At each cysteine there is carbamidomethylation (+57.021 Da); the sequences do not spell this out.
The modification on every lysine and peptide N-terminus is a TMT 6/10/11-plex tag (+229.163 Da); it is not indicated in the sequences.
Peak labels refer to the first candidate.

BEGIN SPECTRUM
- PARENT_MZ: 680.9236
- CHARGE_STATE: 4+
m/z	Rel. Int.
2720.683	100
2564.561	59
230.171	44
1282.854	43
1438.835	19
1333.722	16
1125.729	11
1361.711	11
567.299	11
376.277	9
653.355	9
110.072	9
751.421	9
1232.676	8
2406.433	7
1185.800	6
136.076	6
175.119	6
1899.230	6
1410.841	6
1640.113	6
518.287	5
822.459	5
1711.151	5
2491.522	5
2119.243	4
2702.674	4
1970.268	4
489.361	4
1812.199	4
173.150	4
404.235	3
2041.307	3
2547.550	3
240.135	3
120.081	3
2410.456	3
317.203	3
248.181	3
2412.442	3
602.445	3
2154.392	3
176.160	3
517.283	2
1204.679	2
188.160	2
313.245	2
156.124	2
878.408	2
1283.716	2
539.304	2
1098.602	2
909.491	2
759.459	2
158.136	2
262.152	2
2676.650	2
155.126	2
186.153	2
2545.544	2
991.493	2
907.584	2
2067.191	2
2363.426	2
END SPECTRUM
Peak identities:
immonium Y: 136.076
whole tag: 230.171
b1: 317.203
y1: 376.277
b2: 404.235
y2: 489.361
a3: 539.304
b3: 567.299
y3: 602.445
b5: 751.421
b6: 822.459
PPKEIL internal: 907.584
b7: 909.491
y6: 1185.800
y7: 1282.854
a10: 1410.841
b10: 1438.835
y8: 1640.113
y9: 1711.151
y10: 1812.199
y11: 1899.230
y12: 1970.268
y13: 2041.307
b14: 2119.243
y14: 2154.392
precursor: 2720.683
Match: SSYIAASTAKPPKEILK, probability 99%
Formula: C114[13C]16H218N24[15N]4O33
Calculated monoisotopic mass: 2719.6659 Da
Explained intensity: 60%
Bonds covered: 14 of 16
Protein: tRNA (guanine(27)-N(2))-dimethyltransferase (TRMT1L, Q7Z2T5)
Location: 214-230
Taxon: Homo sapiens
Observed mass: 2719.665 Da
Residues the ladder does not order: P12-E14

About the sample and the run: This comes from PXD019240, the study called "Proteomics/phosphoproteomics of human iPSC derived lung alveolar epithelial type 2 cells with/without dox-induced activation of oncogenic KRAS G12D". The biological source of the sample is Homo sapiens. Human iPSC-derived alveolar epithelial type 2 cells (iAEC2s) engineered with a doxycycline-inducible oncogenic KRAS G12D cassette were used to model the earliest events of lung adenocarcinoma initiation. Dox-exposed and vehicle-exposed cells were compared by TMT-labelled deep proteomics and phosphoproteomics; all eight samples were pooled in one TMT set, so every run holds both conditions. The sample: strain: iPSC line with NKX2-1 GFP and SFTPC tdTomato reporters; material: iPSC-derived alveolar epithelial type 2 cells; genotype: doxycycline-inducible KRAS G12D in AAVS1; extract: whole proteome; tmt mix: doxycycline vs vehicle. The protease used was trypsin. Mass spectrometer used: Q Exactive HF-X. Charge deconvolution was applied to those fragments whose charge was readable.